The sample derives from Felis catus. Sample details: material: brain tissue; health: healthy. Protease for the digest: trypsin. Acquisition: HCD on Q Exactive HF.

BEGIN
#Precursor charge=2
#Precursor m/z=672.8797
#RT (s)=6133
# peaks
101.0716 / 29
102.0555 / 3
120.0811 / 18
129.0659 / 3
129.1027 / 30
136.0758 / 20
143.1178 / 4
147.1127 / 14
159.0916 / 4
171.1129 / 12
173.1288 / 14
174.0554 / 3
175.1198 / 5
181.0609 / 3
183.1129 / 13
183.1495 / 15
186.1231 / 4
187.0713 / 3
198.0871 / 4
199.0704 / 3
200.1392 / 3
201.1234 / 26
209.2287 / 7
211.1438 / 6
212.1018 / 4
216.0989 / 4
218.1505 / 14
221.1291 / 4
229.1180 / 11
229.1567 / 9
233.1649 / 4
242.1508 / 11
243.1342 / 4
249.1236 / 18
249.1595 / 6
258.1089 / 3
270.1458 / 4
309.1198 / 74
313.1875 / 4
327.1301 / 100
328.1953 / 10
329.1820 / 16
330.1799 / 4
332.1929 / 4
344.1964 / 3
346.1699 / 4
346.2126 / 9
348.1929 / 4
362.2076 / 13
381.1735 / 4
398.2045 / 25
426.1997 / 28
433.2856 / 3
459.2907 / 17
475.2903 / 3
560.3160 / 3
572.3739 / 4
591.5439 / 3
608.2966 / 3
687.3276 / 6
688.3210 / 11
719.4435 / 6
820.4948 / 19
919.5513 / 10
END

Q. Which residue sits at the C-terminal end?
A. Lysine, written K.

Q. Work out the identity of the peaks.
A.
mz,ion
147.1127,y1+
218.1505,y2+
346.2126,y3+
459.2907,y4+
572.3739,y5+
719.4435,y6+
820.4948,y7+
919.5513,y8+
199.0704,b2+
327.1301,b3+
426.1997,b4+
129.1027,y1-H2O+
200.1392,y2-H2O+
201.1234,y2-NH3+
328.1953,y3-H2O+
329.1820,y3-NH3+
181.0609,b2-H2O+
309.1198,b3-H2O+
608.2966,b6-H2O+
398.2045,a4+
198.0871,internal-SQ-H2O
216.0989,internal-SQ
221.1291,internal-TF-CO
242.1508,internal-LQ
249.1236,internal-TF
313.1875,internal-LQA
330.1799,internal-VTF-H2O
344.1964,internal-TFI-H2O
348.1929,internal-VTF
362.2076,internal-TFI
475.2903,internal-TFIL
101.0716,Q immonium
120.0811,F immonium

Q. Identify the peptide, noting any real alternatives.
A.
* [Gln->pyro-Glu]-QSQVVTFILQAK 0.99